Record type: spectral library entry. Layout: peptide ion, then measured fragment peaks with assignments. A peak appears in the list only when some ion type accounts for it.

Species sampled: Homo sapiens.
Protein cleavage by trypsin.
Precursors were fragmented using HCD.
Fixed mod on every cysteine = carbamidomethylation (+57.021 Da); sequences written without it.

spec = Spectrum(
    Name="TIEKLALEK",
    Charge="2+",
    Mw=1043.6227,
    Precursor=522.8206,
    mz_array=[129.10,130.09,147.11,185.13,187.14,215.14,243.14,258.15,276.16,298.21,344.18,371.23,389.24,406.75,426.31,427.26,442.27,460.28,472.30,555.35,567.35,573.36,585.37,638.39,656.40,683.45,701.46,769.49,812.49,830.50,943.60],
    intensity_array=[20,12,15,4,100,18,3,13,5,2,2,5,9,7,3,4,4,13,4,9,3,19,3,2,4,1,17,2,12,47,1],
    ann=["y1-H2O","y1-NH3","y1","LA internal","a2","b2","IE internal","y2-H2O","y2","LAL internal","b3","y3-H2O","y3","y7-H2O(2+)","KLAL internal","LALE internal","y4-H2O","y4","y8(2+)","y5-H2O","b5-H2O","y5","b5","b6-H2O","b6","y6-H2O","y6","b7","y7-H2O","y7","y8"]
)
ID confidence: 99%

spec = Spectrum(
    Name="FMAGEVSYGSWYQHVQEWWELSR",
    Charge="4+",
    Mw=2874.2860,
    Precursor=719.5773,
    mz_array=[110.07,120.08,129.07,136.08,159.09,175.12,187.07,229.12,245.13,251.12,258.11,262.15,274.12,279.11,286.14,350.15,375.23,429.18,486.27,504.28,536.21,685.33,690.36,704.30,722.32,740.36,740.86,830.89,876.43,923.94,967.45,987.46,995.96,1005.48,1116.52,1133.54,1232.60,1369.66],
    intensity_array=[10,28,8,100,71,14,8,6,6,38,19,15,7,14,6,5,30,7,6,47,8,16,47,7,5,6,10,8,18,6,6,6,12,17,9,28,16,17],
    ann=["immonium H","immonium F","AG internal","immonium Y","immonium W","y1","GE internal","EV internal","y2-NH3","a2","QE internal","y2","SW internal","b2","GEV internal","b3","y3","YQH internal","y4-H2O","y4","b5","y10(2+)","y5","b7-H2O","b7","y11-H2O(2+)","y11-NH3(2+)","y12(2+)","y6","y13(2+)","y14(2+)","y7-H2O","y15(2+)","y7","y8-NH3","y8","y9","y10"]
)
ID confidence: 99%

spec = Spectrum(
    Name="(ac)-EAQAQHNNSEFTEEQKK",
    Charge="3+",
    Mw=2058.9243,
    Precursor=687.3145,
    mz_array=[101.07,102.05,110.07,120.08,129.10,144.07,147.11,200.10,215.10,225.09,243.10,275.21,353.15,371.16,381.70,403.27,455.23,502.72,532.31,643.33,661.35,681.31,745.38,745.85,762.40,800.87,801.36,809.87,836.89,845.39,900.42,900.91,909.47,944.95,945.45,1038.51,1125.54,1133.44,1151.46,1353.63],
    intensity_array=[38,35,16,69,36,56,17,16,58,63,34,26,24,22,12,20,28,14,17,18,28,17,16,41,100,19,24,17,27,72,25,71,79,17,27,27,14,23,28,16],
    ann=["immonium Q","immonium E","immonium H","immonium F","y1-H2O","a1","y1","AQ internal","a2","b2-H2O","b2","y2","b3-H2O","b3","y6(2+)","y3","y7(2+)","b9-H2O(2+)","y4","y5-H2O","y5","prec-H2O(3+)","y6-NH3","y12(2+)","y6","y13-H2O(2+)","y13-NH3(2+)","y13(2+)","y14-NH3(2+)","y14(2+)","y15-H2O(2+)","y15-NH3(2+)","y7","y16(2+)","y16(2+) M+1","y8","y9","b10-H2O","b10","y11"]
)
ID confidence: 99%